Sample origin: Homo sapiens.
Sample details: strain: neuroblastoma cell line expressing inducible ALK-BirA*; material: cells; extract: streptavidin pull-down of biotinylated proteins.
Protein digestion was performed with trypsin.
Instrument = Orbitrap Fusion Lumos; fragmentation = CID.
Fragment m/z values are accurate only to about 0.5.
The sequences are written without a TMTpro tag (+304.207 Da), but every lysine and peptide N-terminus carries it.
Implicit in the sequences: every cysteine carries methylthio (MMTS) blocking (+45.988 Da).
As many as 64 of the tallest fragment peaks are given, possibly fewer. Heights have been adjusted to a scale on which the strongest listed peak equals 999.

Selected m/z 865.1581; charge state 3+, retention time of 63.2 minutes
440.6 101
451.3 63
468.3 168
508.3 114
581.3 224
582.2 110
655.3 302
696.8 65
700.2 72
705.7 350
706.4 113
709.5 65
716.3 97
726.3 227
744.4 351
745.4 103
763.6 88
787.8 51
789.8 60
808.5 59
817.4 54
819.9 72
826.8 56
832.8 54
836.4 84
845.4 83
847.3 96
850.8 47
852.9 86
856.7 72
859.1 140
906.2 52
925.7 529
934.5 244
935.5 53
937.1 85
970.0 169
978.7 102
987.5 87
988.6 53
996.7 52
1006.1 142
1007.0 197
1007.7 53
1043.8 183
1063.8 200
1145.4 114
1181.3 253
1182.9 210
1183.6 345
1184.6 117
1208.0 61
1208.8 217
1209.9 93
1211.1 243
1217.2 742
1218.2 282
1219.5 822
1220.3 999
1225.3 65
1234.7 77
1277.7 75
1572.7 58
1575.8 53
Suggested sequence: YLYPNIDKDHAFGK
Confidence: near certain
Modifications: only the fixed ones
Formula: C103[13C]21H188N22[15N]6O31
Matched intensity: 43%
Taxon: Homo sapiens
Precursor neutral mass: 2592.452 Da
Interpreted peaks:
440.6 101 ?
451.3 63 y_1
468.3 168 b_1
508.3 114 y_2
581.3 224 b_2
582.2 110 b_2 iso1
655.3 302 y_3
696.8 65 ?
700.2 72 ?
705.7 350 y_7 2+
706.4 113 ?
709.5 65 ?
716.3 97 a_3
726.3 227 y_4
744.4 351 b_3
745.4 103 b_3 iso1
763.6 88 y_8 2+
787.8 51 ?
789.8 60 ?
808.5 59 b_8 2+
817.4 54 ?
819.9 72 y_9 2+
826.8 56 ?
832.8 54 ?
836.4 84 ?
845.4 83 y_5-H2O
847.3 96 ?
850.8 47 ?
852.9 86 ?
856.7 72 ?
859.1 140 parent-H2O 3+
906.2 52 ?
925.7 529 y_11 2+
934.5 244 b_10 2+
935.5 53 ?
937.1 85 ?
970.0 169 b_11 2+
978.7 102 ?
987.5 87 ?
988.6 53 ?
996.7 52 ?
1006.1 142 ?
1007.0 197 y_12 2+
1007.7 53 ?
1043.8 183 b_12 2+
1063.8 200 y_13 2+
1145.4 114 ?
1181.3 253 ?
1182.9 210 ?
1183.6 345 b_7
1184.6 117 b_7 iso1
1208.0 61 ?
1208.8 217 ?
1209.9 93 ?
1211.1 243 ?
1217.2 742 ?
1218.2 282 ?
1219.5 822 ?
1220.3 999 ?
1225.3 65 ?
1234.7 77 ?
1277.7 75 ?
1572.7 58 ?
1575.8 53 ?